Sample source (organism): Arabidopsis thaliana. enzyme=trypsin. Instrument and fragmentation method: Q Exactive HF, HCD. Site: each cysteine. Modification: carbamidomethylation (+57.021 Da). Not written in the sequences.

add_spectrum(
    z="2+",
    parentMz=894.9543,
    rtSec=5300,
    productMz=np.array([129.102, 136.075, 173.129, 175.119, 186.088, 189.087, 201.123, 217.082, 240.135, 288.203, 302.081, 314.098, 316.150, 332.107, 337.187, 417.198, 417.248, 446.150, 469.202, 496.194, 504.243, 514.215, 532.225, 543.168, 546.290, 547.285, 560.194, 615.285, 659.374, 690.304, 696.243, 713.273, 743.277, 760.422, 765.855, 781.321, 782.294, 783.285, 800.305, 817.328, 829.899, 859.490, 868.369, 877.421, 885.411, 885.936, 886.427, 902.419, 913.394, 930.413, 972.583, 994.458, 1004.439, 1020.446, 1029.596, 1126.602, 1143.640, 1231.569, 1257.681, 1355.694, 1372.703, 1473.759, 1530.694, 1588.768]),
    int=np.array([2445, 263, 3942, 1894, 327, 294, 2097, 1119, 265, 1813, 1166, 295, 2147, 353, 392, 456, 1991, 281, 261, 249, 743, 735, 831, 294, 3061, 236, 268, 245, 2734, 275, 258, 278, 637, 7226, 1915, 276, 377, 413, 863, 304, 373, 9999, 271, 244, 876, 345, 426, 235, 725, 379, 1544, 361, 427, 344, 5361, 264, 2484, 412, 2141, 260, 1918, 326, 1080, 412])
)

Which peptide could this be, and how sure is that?
#1 SLDTDNNGIVTLEELR, probability 0.99

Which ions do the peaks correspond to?
859.490 y7 | 760.422 y6 | 1029.596 y9 | 173.129 a2 | 546.290 y4 | 659.374 y5 | 1143.640 y10 | 316.150 b3 | 1257.681 y11 | 201.123 b2 | 417.248 y3 | 1372.703 y12 | 175.119 y1 | 288.203 y2 | 972.583 y8 | 217.082 DT internal | 800.305 b8-17 | 532.225 b5 | 514.215 b5-18 | 913.394 b9-17 | 417.198 b4 | 930.413 b9 | 332.107 DTD internal | 1473.759 y13 | 817.328 b8 | 314.098 DTD-18 internal | 189.087 DT-28 internal | 446.150 DTDN internal | 1126.602 y10-17 | 1355.694 y12-17 | 902.419 a9

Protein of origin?
Calcium-dependent protein kinase 3 (CPK3, Q42479), residues 390 to 405; the same sequence is also encoded elsewhere (other genes: 1).

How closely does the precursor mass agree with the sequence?
+2.2 ppm, based on a calculated m/z of 894.9523.